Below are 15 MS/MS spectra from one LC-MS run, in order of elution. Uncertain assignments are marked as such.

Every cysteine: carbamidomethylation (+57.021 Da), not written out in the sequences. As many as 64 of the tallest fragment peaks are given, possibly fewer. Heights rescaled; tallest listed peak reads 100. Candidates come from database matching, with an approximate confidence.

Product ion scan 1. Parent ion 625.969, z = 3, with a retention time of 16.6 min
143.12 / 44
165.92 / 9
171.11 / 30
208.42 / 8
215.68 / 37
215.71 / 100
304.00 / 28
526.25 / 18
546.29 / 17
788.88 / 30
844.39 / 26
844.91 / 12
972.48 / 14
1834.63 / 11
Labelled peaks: 143.12 (a2), 171.11 (b2), 526.25 (y14^3+), 546.29 (y5), 788.88 (y14^2+), 844.39 (y15-H2O^2+), 972.48 (y9)
Proposed sequence: AVEPQNHQPTNNPNTSK
Estimated probability: 0.90
Mods: none
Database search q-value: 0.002
Protein's organism: Danio rerio
Observed mass: 1874.885 Da

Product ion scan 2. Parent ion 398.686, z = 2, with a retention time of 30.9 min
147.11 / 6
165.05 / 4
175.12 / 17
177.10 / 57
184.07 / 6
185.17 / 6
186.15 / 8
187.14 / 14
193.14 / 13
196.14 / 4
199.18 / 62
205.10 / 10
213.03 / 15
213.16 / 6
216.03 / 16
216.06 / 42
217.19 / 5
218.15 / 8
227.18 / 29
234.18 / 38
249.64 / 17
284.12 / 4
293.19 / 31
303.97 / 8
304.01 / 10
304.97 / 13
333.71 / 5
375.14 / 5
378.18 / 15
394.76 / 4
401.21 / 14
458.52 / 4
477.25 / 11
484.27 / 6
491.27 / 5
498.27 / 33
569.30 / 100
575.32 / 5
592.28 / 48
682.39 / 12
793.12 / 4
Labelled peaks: 147.11 (y1), 177.10 (a2), 205.10 (b2), 218.15 (y2), 375.14 (DVC internal), 378.18 (y3), 477.25 (y4), 592.28 (y5)
Proposed sequence: GFDVCAK
Estimated probability: 0.98
Mods: only the fixed ones
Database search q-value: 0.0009
Protein's organism: Danio rerio
Observed mass: 795.357 Da
Likely also present: IIAPPER (2+), giving 175.12 (y1), 227.18 (b2), 401.21 (y3), 498.27 (y4), 569.30 (y5), 682.39 (y6)

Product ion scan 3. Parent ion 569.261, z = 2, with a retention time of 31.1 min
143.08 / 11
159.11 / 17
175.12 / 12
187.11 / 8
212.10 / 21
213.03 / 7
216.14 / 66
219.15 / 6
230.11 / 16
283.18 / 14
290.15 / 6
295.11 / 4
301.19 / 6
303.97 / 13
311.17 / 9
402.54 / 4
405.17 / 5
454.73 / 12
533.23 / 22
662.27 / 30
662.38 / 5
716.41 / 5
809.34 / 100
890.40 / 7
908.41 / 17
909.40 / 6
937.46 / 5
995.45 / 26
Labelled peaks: 143.08 (b2), 159.11 (SV-CO internal), 175.12 (y1), 187.11 (SV internal), 212.10 (b3-H2O), 230.11 (b3), 290.15 (y2), 311.17 (b4-H2O), 405.17 (y6^2+), 533.23 (y4), 662.27 (y5), 809.34 (y6), 890.40 (y7-H2O), 908.41 (y7), 995.45 (y8)
Proposed sequence: AASVFENEDR
Estimated probability: 0.99
Mods: none
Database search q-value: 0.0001
Protein's organism: Danio rerio
Observed mass: 1136.507 Da

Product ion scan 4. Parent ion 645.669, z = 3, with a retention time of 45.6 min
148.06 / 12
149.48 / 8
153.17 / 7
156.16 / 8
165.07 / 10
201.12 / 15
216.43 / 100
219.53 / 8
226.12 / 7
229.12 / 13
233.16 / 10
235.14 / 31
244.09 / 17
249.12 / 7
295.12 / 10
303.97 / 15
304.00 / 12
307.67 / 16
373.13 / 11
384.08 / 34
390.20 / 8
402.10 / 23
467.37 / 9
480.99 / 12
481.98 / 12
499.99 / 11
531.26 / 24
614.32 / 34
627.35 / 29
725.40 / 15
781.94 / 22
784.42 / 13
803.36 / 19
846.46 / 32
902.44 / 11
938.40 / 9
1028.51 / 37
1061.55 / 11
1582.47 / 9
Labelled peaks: 244.09 (b2), 307.67 (y6^2+), 373.13 (b3), 614.32 (y6), 725.40 (y14^2+), 781.94 (y15^2+), 784.42 (y8), 846.46 (y16^2+)
Proposed sequence: DQELSPREPVVAPSTPGR
Estimated probability: 0.90
Mods: none
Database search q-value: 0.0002
Protein's organism: Danio rerio
Observed mass: 1933.985 Da

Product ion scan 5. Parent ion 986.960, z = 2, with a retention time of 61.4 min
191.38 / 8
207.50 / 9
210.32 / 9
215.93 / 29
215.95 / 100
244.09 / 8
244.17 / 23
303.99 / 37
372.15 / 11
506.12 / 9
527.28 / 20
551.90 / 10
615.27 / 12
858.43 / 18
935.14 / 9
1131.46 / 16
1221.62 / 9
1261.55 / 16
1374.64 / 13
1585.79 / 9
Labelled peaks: 244.09 (b2), 244.17 (y2), 372.15 (b4), 527.28 (y5), 615.27 (PFSPAD internal), 858.43 (y8), 1261.55 (y12), 1374.64 (y13)
Proposed sequence: NEGAQVLCGGEPFSPADPK
Estimated probability: 0.90
Mods: only the fixed ones
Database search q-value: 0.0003
Protein's organism: Danio rerio
Observed mass: 1971.905 Da

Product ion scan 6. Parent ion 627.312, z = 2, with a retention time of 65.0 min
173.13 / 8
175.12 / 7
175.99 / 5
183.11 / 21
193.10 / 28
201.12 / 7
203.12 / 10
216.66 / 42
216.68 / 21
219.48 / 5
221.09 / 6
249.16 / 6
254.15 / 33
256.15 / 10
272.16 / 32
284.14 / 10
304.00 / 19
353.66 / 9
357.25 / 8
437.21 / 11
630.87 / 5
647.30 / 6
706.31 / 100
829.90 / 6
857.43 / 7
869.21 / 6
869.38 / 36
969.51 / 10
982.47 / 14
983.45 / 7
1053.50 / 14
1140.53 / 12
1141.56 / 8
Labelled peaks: 173.13 (a2), 175.12 (y1), 183.11 (b2-H2O), 201.12 (b2), 254.15 (b3-H2O), 272.16 (b3), 353.66 (y6^2+), 437.21 (y3), 706.31 (y6), 869.38 (y7), 982.47 (y8), 1053.50 (y9), 1140.53 (y10)
Proposed sequence: ISALYPGDFDR
Estimated probability: 0.99
Mods: none
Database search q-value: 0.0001
Protein's organism: Danio rerio
Observed mass: 1252.609 Da

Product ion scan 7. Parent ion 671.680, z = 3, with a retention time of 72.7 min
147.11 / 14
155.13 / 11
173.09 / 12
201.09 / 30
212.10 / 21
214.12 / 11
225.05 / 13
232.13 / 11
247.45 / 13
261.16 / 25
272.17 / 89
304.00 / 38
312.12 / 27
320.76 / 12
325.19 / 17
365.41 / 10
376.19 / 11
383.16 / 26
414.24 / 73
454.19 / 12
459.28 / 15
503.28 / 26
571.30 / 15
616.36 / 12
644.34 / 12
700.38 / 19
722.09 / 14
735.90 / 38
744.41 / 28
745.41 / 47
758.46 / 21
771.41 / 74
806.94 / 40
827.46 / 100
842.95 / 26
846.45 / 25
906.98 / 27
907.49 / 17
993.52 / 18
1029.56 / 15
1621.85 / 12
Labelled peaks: 147.11 (y1), 173.09 (a2), 201.09 (b2), 214.12 (AAA internal), 312.12 (b3-H2O), 383.16 (b4-H2O), 454.19 (b5-H2O), 700.38 (y13^2+), 735.90 (y14^2+), 758.46 (y7), 771.41 (y15^2+), 806.94 (y16^2+), 906.98 (y18^2+), 1029.56 (y10)
Proposed sequence: EAEAAAALEQAAEGSLTRPK
Estimated probability: 0.90
Mods: none
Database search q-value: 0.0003
Protein's organism: Danio rerio
Observed mass: 2012.018 Da

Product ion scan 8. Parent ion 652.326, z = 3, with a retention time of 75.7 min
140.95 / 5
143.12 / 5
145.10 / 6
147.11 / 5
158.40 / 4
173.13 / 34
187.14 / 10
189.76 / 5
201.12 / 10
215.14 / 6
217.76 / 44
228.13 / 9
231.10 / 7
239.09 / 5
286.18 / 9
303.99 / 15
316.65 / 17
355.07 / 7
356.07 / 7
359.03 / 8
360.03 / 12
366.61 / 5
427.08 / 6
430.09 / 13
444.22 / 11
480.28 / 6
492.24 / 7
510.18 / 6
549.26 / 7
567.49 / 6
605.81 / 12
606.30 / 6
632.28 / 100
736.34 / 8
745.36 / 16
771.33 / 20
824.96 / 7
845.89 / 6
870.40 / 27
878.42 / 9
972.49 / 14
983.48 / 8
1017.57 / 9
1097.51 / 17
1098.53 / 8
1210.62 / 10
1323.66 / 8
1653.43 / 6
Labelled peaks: 228.13 (IN internal), 316.65 (y5^2+), 444.22 (b4), 492.24 (b9^2+), 549.26 (b10^2+), 605.81 (b11^2+), 632.28 (y5), 745.36 (y6), 771.33 (b7), 870.40 (b8), 972.49 (y8), 983.48 (b9), 1097.51 (b10), 1210.62 (b11)
Proposed sequence: RATDPDDVINLIPACER
Estimated probability: 0.90
Mods: only the fixed ones
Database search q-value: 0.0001
Protein's organism: Danio rerio
Observed mass: 1953.956 Da

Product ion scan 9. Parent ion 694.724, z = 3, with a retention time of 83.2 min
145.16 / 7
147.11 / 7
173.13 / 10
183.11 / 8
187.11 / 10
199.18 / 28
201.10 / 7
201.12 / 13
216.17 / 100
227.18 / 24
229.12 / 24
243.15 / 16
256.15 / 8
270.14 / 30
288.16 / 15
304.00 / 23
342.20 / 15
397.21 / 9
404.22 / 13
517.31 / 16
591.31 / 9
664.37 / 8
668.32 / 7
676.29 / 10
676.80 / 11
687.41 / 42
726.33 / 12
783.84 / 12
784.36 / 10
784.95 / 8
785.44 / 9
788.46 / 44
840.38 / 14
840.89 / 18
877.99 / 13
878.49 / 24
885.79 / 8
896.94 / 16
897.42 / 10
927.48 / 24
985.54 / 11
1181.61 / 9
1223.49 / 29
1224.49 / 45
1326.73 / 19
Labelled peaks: 201.12 (a2), 229.12 (b2), 397.21 (b4-H2O), 404.22 (y3), 517.31 (y4), 591.31 (b12^2+), 687.41 (y6), 784.95 (y15^2+), 785.44 (y15^2+ isotope), 788.46 (y7), 877.99 (y17^2+), 878.49 (y17^2+ isotope), 1181.61 (b12), 1326.73 (y13)
Proposed sequence: LDVSVNKPGAEAITGLLQTR
Estimated probability: 0.90
Mods: none
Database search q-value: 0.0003
Protein's organism: Danio rerio
Observed mass: 2081.150 Da

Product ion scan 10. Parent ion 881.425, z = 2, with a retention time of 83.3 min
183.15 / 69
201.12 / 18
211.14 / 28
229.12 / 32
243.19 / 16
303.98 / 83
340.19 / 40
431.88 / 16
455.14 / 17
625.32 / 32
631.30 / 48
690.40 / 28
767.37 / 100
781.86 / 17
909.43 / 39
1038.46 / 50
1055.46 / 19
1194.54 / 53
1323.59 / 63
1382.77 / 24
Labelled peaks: 183.15 (IP-CO internal), 201.12 (a2), 211.14 (IP internal), 229.12 (b2), 340.19 (PIE internal), 625.32 (b6), 631.30 (y6), 767.37 (y14^2+), 1038.46 (y9), 1194.54 (y11), 1323.59 (y12)
Proposed sequence: DIPIEGVEFMGPNSEK
Estimated probability: 0.90
Mods: none
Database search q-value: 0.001
Protein's organism: Danio rerio
Observed mass: 1760.835 Da

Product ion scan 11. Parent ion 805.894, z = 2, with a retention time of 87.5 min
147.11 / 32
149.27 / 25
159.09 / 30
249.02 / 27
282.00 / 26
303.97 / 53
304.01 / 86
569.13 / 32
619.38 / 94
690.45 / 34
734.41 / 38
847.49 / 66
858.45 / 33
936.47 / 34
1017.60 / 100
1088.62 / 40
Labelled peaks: 147.11 (y1), 619.38 (y5), 734.41 (y6), 847.49 (y7), 1017.60 (y9), 1088.62 (y10)
Proposed sequence: DMM(ox)EAGILDPYLVK
Estimated probability: 0.60
Lower-ranked matches: DM(ox)MEAGILDPYLVK, 0.30
The peaks do not settle the modification site.
Protein's organism: Danio rerio
Observed mass: 1609.773 Da

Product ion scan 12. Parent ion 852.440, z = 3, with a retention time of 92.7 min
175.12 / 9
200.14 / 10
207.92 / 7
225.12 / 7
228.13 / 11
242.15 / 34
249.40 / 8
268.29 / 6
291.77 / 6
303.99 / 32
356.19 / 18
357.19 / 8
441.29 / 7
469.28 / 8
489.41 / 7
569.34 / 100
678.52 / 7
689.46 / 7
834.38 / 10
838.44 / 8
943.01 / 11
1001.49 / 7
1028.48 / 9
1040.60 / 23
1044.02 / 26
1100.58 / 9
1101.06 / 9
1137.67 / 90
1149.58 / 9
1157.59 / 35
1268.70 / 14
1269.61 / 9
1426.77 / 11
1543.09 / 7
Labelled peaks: 175.12 (y1), 200.14 (y3-NH3^2+), 225.12 (b2-NH3), 228.13 (NL internal), 242.15 (b2), 356.19 (b3), 441.29 (a4), 469.28 (b4), 569.34 (y10^2+), 1040.60 (y9), 1044.02 (y19^2+), 1100.58 (y20^2+), 1137.67 (y10), 1157.59 (y21^2+), 1268.70 (y11), 1269.61 (b12-H2O), 1426.77 (y13)
Proposed sequence: LQNLSDSIEEGTMPPELADVIKR
Estimated probability: 0.90
Mods: none
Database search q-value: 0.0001
Protein's organism: Danio rerio
Observed mass: 2554.298 Da

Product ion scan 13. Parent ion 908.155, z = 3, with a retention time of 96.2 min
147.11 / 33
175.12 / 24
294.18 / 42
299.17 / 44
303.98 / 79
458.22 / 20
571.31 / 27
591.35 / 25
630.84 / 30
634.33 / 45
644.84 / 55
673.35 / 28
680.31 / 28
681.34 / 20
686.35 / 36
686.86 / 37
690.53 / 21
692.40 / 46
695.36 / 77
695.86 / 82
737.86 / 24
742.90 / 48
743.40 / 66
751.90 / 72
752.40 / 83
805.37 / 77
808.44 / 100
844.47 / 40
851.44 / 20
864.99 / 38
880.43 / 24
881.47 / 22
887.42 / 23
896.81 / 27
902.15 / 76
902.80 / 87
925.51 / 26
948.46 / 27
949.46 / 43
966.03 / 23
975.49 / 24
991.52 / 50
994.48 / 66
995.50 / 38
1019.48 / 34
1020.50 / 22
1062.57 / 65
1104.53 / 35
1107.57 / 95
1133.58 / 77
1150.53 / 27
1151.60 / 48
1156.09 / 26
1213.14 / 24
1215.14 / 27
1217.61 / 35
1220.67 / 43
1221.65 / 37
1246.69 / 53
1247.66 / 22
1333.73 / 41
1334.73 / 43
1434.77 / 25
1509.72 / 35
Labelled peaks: 147.11 (y1), 294.18 (y2), 299.17 (b3), 458.22 (SLEQ internal), 644.84 (b11^2+), 680.31 (y5), 686.35 (b12-H2O^2+), 686.86 (b12-NH3^2+), 695.36 (b12^2+), 695.86 (b12^2+ isotope), 742.90 (b13-H2O^2+), 743.40 (b13-NH3^2+), 751.90 (b13^2+), 752.40 (b13^2+ isotope), 808.44 (b14^2+), 864.99 (b15^2+), 880.43 (y7), 902.15 (precursor-H2O^3+), 925.51 (b8), 994.48 (y8), 1107.57 (y9), 1133.58 (b10-H2O), 1151.60 (b10), 1156.09 (y19^2+), 1215.14 (b21^2+), 1220.67 (y10), 1333.73 (y11), 1334.73 (y11 isotope), 1434.77 (y12)
Proposed sequence: AVQLLDREPEHTLLINSLEQEFK
Estimated probability: 0.99
Mods: none
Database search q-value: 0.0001
Protein's organism: Danio rerio
Observed mass: 2721.443 Da

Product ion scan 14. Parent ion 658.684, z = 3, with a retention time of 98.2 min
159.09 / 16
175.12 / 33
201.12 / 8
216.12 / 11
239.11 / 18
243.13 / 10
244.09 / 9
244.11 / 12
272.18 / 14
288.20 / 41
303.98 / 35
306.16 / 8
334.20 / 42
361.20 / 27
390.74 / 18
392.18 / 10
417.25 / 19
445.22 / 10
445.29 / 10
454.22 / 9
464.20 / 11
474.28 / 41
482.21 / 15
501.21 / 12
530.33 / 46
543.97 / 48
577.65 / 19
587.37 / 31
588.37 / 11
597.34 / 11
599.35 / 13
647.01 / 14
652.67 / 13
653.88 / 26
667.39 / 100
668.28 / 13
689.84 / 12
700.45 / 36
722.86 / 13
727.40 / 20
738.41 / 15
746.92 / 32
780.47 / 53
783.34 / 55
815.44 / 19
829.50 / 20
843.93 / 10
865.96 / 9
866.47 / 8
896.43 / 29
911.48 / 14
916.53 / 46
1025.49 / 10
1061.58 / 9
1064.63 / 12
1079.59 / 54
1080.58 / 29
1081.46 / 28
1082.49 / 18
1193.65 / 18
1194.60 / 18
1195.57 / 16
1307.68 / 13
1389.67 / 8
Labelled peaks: 159.09 (Imm-W), 175.12 (y1), 239.11 (TH internal), 243.13 (LE internal), 244.11 (b2), 288.20 (y2), 334.20 (y5^2+), 390.74 (y6^2+), 417.25 (y3), 464.20 (b4-H2O), 482.21 (b4), 530.33 (y4), 543.97 (y13^3+), 577.65 (y14^3+), 597.34 (y10^2+), 652.67 (precursor-H2O^3+), 653.88 (y11^2+), 667.39 (y5), 668.28 (b5), 722.86 (b12^2+), 738.41 (y12-NH3^2+), 746.92 (y12^2+), 780.47 (y6), 815.44 (y13^2+), 843.93 (b14^2+), 865.96 (y14^2+), 1064.63 (y9), 1193.65 (y10), 1307.68 (b11)
Proposed sequence: GWTHWLEGNILHLELR
Estimated probability: 0.99
Mods: none
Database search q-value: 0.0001
Protein's organism: Danio rerio
Observed mass: 1973.030 Da
Likely also present: TFHDPNAIYSELILWR (3+), giving 361.20 (y2), 474.28 (y3), 501.21 (b4), 700.45 (y5), 783.34 (b7), 829.50 (y6), 896.43 (b8), 916.53 (y7), 1079.59 (y8)

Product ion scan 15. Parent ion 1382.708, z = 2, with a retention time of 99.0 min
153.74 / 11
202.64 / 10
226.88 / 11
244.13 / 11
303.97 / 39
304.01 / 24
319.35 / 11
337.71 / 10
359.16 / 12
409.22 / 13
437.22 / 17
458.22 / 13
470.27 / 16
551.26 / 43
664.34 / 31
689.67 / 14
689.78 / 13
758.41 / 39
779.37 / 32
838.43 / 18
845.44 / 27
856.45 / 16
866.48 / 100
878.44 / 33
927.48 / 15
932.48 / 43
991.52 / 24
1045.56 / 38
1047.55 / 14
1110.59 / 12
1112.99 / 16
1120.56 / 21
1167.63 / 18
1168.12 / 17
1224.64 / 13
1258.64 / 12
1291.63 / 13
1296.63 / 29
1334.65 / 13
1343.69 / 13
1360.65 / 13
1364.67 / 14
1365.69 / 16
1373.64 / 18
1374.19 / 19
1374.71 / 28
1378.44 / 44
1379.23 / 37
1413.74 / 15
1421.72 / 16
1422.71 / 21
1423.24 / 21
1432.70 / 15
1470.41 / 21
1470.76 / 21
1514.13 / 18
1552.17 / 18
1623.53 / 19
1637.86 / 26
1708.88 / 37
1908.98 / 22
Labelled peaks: 244.13 (GSV internal), 359.16 (b4), 458.22 (b5), 470.27 (y4), 838.43 (b9-H2O), 856.45 (b9), 866.48 (y8), 927.48 (b10), 1167.63 (y11), 1374.19 (precursor-NH3^2+), 1637.86 (y16), 1708.88 (y17), 1908.98 (y19)
Proposed sequence: DGSVVVDLAAEAGGNIETTVPGELSVHK
Estimated probability: 0.90
Mods: none
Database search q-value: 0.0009
Protein's organism: Danio rerio
Observed mass: 2763.401 Da

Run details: Source species: Danio rerio. Sample conditions: material: photoreceptor outer segments (retina); genotype: bbs1 knockout; time: adult, 5 months; extract: sucrose gradient enriched outer segments. enzyme=trypsin. The mass spectrometer used was Q Exactive HF, with HCD as the fragmentation method.